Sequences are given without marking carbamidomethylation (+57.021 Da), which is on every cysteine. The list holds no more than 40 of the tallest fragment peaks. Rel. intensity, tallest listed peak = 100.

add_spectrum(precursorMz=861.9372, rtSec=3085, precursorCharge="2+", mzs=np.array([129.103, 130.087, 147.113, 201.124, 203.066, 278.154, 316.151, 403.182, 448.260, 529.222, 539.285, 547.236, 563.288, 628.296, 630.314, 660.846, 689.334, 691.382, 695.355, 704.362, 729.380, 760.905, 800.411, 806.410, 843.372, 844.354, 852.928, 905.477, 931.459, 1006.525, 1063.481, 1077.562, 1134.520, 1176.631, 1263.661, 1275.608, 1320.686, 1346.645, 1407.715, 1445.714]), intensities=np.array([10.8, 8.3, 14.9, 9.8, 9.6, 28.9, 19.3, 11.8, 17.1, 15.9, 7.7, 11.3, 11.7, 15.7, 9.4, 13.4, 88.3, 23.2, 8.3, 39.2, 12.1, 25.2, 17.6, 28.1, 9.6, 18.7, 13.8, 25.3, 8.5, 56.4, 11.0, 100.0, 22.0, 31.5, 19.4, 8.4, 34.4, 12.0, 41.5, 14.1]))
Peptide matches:
1) SDISGSVATVDKDAVMK	90%
PTMs: none | Molecular formula: C71H123N19O28S | Precursor error: +5.4 ppm | Share of listed intensity explained: 78% | From protein: TonB-dependent receptor, plug (PBR_0911, D8DVB1) | Protein positions: 119-135 | Organism: Segatella baroniae | Order not shown by the fragments: S1-D2
Peak assignments: 129.103 [y1-H2O]; 130.087 [y1-NH3]; 147.113 [y1]; 201.124 [int(IS)]; 203.066 [b2]; 278.154 [y2]; 316.151 [b3]; 403.182 [b4]; 448.260 [y4]; 529.222 [b6-H2O]; 539.285 [y10 2+]; 547.236 [b6]; 563.288 [y5]; 628.296 [b7-H2O]; 660.846 [y13 2+]; 691.382 [y6]; 695.355 [y14-H2O 2+]; 704.362 [y14 2+]; 760.905 [y15 2+]; 806.410 [y7]; 852.928 [precursor-H2O 2+]; 905.477 [y8]; 1006.525 [y9]; 1077.562 [y10]; 1176.631 [y11]; 1263.661 [y12]; 1275.608 [b13]; 1320.686 [y13]; 1346.645 [b14]; 1407.715 [y14]; 1445.714 [b15]

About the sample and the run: The sample was obtained from Segatella baroniae B14. Protein extraction, SDS-PAGE, in-gel tryptic digest, STAGE tips; nano-LC (C18, 110 min gradient) on Q Exactive HF-X, label-free quantification with MaxQuant. Sample details: strain: B14; material: cells; medium: M2-B. The proteins had been digested by trypsin. Fragmented using HCD.